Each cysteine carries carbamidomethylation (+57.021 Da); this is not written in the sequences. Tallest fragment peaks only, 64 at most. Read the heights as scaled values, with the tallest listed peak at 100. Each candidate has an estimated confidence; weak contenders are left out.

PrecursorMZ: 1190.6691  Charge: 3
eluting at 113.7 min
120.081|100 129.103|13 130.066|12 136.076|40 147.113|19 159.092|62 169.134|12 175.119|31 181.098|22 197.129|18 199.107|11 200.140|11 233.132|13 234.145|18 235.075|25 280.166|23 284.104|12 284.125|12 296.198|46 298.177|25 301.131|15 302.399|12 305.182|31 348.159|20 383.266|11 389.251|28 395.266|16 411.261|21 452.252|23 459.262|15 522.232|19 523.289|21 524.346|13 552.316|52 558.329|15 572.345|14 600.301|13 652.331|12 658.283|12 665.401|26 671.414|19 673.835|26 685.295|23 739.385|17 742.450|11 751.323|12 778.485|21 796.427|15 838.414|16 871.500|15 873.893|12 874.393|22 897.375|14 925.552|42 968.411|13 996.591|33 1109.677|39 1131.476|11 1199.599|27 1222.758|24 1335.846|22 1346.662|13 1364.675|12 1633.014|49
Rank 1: VPVVYIAESDGSFLLSM(ox)LPTVLIIAFLLYTIR
Estimated probability: 99%
Other contenders: -
Molecular formula: C171H273N35O45S; Monoisotopic mass: 3568.9871 Da; Backbone bonds with an ion: 19 of 31; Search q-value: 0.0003; Measured neutral mass: 3568.985 Da
Peak labels: y1 175.12; y3 389.25; y4 552.32; y5 665.40; y6 778.49; y7 925.55; y8 996.59; y9 1109.68; y10 1222.76; y11 1335.85; y14 1633.01; b2 197.13; b3 296.20; b4 395.27; b5 558.33; b6 671.41; b7 742.45; b8 871.50; b13 1364.68; b12-H2O 1199.60; b13-H2O 1346.66; a2 169.13; internal PT-H2O 181.10; internal PT 199.11; internal SM(ox) 235.08; internal PTV-H2O 280.17; internal PTV 298.18; internal LSM(ox) 348.16; internal LPTV 411.26; internal PVVY 459.26; internal PTVLI 524.35; internal PVVYI 572.35; immonium F 120.08; immonium Y 136.08

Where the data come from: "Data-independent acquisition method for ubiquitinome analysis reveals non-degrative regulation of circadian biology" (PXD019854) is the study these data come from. Biological source: Homo sapiens. Sample details: strain: U2OS; material: cells; treatment: MG132 (proteasome inhibitor); dose: 10 µM; time: 4 h; medium: DMEM with 10% fetal bovine serum; extract: diGly (K-ε-GG) antibody enrichment; fraction: pool P2. Digestion enzyme: trypsin. Acquisition details: instrument Q Exactive, fragmentation HCD.